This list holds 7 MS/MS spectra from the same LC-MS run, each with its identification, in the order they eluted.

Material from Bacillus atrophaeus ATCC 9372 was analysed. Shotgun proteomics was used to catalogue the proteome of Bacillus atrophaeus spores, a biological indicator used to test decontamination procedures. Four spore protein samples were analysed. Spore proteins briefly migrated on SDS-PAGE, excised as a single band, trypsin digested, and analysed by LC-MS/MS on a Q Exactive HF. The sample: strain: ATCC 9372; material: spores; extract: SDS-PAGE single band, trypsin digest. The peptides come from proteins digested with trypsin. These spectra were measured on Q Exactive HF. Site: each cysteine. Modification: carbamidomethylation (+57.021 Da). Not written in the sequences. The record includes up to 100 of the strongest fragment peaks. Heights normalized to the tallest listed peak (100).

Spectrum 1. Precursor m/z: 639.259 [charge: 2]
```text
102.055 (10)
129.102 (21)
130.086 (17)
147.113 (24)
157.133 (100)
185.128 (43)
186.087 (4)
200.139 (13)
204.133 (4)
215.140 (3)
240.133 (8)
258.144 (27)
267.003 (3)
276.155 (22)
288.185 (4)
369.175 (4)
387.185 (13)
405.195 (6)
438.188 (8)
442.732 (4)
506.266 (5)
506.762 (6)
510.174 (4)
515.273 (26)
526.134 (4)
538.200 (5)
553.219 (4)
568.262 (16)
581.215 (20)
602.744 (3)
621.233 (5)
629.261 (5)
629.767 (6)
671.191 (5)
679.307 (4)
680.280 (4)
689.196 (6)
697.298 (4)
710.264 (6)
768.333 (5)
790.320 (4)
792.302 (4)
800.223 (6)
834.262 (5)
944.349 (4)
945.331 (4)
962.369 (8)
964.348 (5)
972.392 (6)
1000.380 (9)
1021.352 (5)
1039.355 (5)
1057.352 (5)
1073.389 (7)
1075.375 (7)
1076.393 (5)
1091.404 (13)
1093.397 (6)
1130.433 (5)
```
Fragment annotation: 147.113 = y1, 276.155 = y2, 405.195 = y3, 568.262 = y4, 697.298 = y5, 768.333 = y6, 964.348 = y8, 1093.397 = y9, 185.128 = b2, 510.174 = b5, 581.215 = b6, 710.264 = b7, 129.102 = y1-H2O, 130.086 = y1-NH3, 258.144 = y2-H2O, 387.185 = y3-H2O, 680.280 = y5-NH3, 1075.375 = y9-H2O, 538.200 = y9-H2O²⁺, 157.133 = a2, 553.219 = a6, 102.055 = imm(E)
Candidates:
* ALEGDAEYEEK plus an aluminium ion in place of three protons (+23.958 Da), site not determined	highly likely, 90%
Taxon: Bacillus atrophaeus

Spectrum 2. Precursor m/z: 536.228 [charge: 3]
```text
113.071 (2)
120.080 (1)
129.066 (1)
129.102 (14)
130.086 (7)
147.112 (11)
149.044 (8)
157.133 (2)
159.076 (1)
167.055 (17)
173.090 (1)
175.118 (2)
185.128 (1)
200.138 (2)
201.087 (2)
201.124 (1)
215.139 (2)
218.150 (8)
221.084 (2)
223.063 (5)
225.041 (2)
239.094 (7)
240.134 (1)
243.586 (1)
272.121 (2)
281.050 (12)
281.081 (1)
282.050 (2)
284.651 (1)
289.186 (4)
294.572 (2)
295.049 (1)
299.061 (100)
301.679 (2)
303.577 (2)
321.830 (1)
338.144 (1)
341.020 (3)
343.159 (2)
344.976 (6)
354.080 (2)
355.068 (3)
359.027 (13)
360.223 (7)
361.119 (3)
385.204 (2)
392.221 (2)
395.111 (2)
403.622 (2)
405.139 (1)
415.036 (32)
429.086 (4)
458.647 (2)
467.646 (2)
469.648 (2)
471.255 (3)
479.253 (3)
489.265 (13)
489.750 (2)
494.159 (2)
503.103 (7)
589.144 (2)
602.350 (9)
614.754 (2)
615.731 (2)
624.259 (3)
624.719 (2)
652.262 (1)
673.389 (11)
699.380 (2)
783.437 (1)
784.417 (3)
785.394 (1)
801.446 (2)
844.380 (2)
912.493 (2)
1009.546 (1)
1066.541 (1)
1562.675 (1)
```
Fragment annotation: 147.112 = y1, 218.150 = y2, 289.186 = y3, 360.223 = y4, 489.265 = y5, 602.350 = y6, 301.679 = y6²⁺, 673.389 = y7, 801.446 = y8, 159.076 = b2, 303.577 = b5²⁺, 467.646 = b8²⁺, 129.102 = y1-H2O, 130.086 = y1-NH3, 200.138 = y2-H2O, 201.124 = y2-NH3, 471.255 = y5-H2O, 783.437 = y8-H2O, 784.417 = y8-NH3, 392.221 = y8-H2O²⁺, 652.262 = y12-NH3²⁺, 294.572 = b5-H2O²⁺, 494.159 = b9-H2O²⁺, 272.121 = internal EAA, 338.144 = internal HAE, 343.159 = internal EAAA, 385.204 = internal AIEA
Candidates:
* ASQEHAEQAIEAAAK plus an iron(III) ion in place of three protons (+52.911 Da), site not determined	highly likely, 90%
Taxon: Bacillus atrophaeus

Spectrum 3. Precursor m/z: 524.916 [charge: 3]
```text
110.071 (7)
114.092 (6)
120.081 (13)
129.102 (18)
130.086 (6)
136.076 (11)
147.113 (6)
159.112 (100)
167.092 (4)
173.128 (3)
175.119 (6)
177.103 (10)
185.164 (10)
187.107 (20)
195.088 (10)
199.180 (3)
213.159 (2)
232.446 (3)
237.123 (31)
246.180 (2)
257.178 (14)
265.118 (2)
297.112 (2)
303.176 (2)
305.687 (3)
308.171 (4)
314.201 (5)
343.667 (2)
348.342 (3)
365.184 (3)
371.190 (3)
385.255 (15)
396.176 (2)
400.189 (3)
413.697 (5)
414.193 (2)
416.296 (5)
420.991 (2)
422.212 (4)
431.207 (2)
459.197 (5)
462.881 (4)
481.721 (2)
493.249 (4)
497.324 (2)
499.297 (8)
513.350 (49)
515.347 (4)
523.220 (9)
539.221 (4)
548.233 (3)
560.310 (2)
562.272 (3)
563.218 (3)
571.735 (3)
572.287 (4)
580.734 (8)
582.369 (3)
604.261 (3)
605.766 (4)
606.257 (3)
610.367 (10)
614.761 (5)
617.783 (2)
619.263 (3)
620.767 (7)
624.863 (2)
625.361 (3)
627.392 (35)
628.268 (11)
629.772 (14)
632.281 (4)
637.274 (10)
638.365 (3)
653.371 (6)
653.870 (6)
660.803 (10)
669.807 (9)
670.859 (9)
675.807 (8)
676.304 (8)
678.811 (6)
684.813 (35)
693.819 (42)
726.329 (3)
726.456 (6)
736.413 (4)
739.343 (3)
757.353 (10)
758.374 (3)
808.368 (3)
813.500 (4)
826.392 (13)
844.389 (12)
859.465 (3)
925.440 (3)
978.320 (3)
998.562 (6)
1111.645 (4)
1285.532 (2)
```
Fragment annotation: 147.113 = y1, 523.220 = y8²⁺, 580.734 = y9²⁺, 637.274 = y10²⁺, 693.819 = y11²⁺, 462.881 = y11³⁺, 187.107 = b2, 632.281 = b11²⁺, 129.102 = y1-H2O, 130.086 = y1-NH3, 571.735 = y9-H2O²⁺, 628.268 = y10-H2O²⁺, 684.813 = y11-H2O²⁺, 159.112 = a2, 136.076 = imm(Y)
Candidates:
* SVLIDRDQSPNYK with a calcium ion in place of two protons (+37.947 Da) (unlocalised)	highly likely, 90%
Taxon: Bacillus atrophaeus

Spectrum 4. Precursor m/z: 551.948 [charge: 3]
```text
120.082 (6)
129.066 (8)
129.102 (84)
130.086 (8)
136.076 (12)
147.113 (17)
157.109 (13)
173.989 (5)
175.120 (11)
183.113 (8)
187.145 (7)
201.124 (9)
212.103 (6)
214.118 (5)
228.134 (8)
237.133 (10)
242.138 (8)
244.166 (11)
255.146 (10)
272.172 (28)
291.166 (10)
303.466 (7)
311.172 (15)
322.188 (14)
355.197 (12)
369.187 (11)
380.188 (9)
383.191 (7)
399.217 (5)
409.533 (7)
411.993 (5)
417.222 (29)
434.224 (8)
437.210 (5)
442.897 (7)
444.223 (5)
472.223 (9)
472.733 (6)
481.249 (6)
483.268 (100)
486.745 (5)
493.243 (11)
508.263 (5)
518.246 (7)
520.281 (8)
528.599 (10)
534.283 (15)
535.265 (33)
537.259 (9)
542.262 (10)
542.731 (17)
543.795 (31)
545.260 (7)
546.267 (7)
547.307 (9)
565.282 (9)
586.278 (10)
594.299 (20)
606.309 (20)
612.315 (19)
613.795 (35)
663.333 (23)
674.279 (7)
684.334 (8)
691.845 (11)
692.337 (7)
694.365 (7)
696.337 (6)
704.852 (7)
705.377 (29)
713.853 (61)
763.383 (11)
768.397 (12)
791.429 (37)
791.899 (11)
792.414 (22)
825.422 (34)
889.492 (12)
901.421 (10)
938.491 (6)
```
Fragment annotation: 175.120 = y1, 272.172 = y2, 483.268 = y4, 242.138 = y4²⁺, 612.315 = y5, 768.397 = y7, 825.422 = y8, 938.491 = y9, 545.260 = y10²⁺, 613.795 = y11²⁺, 663.333 = y12²⁺, 713.853 = y13²⁺, 763.383 = y14²⁺, 791.899 = y15²⁺, 129.066 = b2, 228.134 = b3, 586.278 = b12²⁺, 691.845 = b14²⁺, 157.109 = y1-H2O, 255.146 = y2-NH3, 369.187 = y3-NH3, 594.299 = y5-H2O, 694.365 = y6-NH3, 704.852 = y13-H2O²⁺, 311.172 = b4-H2O, 547.307 = b6-H2O, 546.267 = precursor-NH3³⁺, 183.113 = internal VT-H2O, 201.124 = internal VT, 212.103 = internal PN, 214.118 = internal GGV, 237.133 = internal VH, 383.191 = internal GVEP
Candidates:
* AGVTVHELGGVEPNPR + a sodium ion in place of a proton (+21.982 Da) (site open)	highly likely, 90%
Taxon: Bacillus atrophaeus

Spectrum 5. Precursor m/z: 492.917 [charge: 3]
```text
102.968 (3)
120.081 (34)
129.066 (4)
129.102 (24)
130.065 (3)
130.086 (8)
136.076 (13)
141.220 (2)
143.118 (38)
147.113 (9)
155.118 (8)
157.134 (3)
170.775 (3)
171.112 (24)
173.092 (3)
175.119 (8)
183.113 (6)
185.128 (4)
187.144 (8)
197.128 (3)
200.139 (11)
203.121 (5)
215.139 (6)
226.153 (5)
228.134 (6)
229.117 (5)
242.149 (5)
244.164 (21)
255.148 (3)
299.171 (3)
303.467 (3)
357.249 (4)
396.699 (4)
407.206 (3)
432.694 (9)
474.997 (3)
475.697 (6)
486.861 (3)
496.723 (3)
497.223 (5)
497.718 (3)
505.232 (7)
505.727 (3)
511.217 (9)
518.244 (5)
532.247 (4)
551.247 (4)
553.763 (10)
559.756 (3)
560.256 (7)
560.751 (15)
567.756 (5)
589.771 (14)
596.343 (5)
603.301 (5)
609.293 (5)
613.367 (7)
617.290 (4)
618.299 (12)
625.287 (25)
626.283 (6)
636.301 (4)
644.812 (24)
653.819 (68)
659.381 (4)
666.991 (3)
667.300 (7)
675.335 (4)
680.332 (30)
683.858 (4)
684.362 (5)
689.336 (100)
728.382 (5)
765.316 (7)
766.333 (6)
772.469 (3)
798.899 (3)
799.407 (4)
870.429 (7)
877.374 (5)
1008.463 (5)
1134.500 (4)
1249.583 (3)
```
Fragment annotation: 147.113 = y1, 244.164 = y2, 357.249 = y3, 613.367 = y5, 766.333 = y6, 1008.463 = y8, 618.299 = y10²⁺, 653.819 = y11²⁺, 689.336 = y12²⁺, 171.112 = b2, 242.149 = b3, 129.102 = y1-H2O, 130.086 = y1-NH3, 226.153 = y2-H2O, 596.343 = y5-NH3, 877.374 = y7-H2O, 559.756 = y9-H2O²⁺, 560.256 = y9-NH3²⁺, 609.293 = y10-H2O²⁺, 644.812 = y11-H2O²⁺, 680.332 = y12-H2O²⁺, 143.118 = a2, 200.139 = internal VQ-CO, 228.134 = internal VQ, 299.171 = internal AVQ
Candidates:
* VAAVQIEDQQLPK with a calcium ion in place of two protons (+37.947 Da) (unlocalised)	highly likely, 90%
Taxon: Bacillus atrophaeus

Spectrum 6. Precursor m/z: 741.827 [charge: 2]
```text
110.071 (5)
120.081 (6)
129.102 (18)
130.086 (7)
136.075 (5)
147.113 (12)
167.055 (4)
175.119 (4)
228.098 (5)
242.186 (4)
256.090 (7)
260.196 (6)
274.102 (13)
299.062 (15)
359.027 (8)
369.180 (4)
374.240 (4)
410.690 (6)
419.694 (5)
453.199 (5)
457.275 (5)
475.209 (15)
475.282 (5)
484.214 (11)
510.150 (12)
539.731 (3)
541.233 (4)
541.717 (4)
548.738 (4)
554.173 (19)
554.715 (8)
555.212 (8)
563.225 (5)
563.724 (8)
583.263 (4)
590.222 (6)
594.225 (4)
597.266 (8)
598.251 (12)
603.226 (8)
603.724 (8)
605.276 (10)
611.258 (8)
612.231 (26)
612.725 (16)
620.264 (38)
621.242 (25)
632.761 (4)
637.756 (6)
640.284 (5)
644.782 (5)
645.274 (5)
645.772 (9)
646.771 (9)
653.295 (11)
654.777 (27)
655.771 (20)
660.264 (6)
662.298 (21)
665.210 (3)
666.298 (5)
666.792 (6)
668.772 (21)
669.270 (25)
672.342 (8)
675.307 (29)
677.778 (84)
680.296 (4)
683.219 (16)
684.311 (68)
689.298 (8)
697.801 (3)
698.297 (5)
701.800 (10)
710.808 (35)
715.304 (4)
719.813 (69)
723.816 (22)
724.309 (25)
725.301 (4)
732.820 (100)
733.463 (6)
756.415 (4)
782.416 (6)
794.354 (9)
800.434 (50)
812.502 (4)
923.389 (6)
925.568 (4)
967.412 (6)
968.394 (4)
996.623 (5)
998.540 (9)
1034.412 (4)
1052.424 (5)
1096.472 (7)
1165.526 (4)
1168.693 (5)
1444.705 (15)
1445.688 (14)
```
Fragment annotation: 147.113 = y1, 260.196 = y2, 374.240 = y3, 475.282 = y4, 800.434 = y7, 967.412 = y8, 484.214 = y8²⁺, 1096.472 = y9, 548.738 = y9²⁺, 605.276 = y10²⁺, 684.311 = y12²⁺, 274.102 = b3, 683.219 = b6, 129.102 = y1-H2O, 130.086 = y1-NH3, 242.186 = y2-H2O, 457.275 = y4-H2O, 782.416 = y7-H2O, 475.209 = y8-H2O²⁺, 539.731 = y9-H2O²⁺, 675.307 = y12-H2O²⁺, 256.090 = b3-H2O, 369.180 = b4-H2O, 665.210 = b6-H2O, 732.820 = precursor-H2O²⁺
Candidates:
* DGTLEEPPMTNLK with a calcium ion in place of two protons (+37.947 Da) (unlocalised)	highly likely, 90%
Taxon: Bacillus atrophaeus

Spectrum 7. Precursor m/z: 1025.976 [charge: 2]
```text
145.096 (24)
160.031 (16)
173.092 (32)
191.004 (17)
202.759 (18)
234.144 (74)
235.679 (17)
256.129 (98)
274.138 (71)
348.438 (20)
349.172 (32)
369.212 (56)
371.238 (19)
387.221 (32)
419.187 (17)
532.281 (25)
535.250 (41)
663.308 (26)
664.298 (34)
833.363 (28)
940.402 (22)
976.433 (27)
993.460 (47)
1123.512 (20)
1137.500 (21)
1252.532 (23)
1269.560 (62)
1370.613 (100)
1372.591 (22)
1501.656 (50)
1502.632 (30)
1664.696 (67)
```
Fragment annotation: 234.144 = y2, 349.172 = y3, 535.250 = y4, 664.298 = y5, 993.460 = y8, 1269.560 = y10, 1370.613 = y11, 1501.656 = y12, 1664.696 = y13, 173.092 = b2, 274.138 = b3, 387.221 = b4, 976.433 = y8-NH3, 1252.532 = y10-NH3, 256.129 = b3-H2O, 369.212 = b4-H2O, 532.281 = b5-H2O, 663.308 = b6-H2O, 145.096 = a2
Candidates:
* TATIYMTFENSKEWN(+0.98)SK	almost certain, 99%
Cleavages seen: 11 of 16 | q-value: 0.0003 | Taxon: Bacillus atrophaeus | Residues the ladder does not order: T1-A2, F8-E9, N10-K12, S16-K17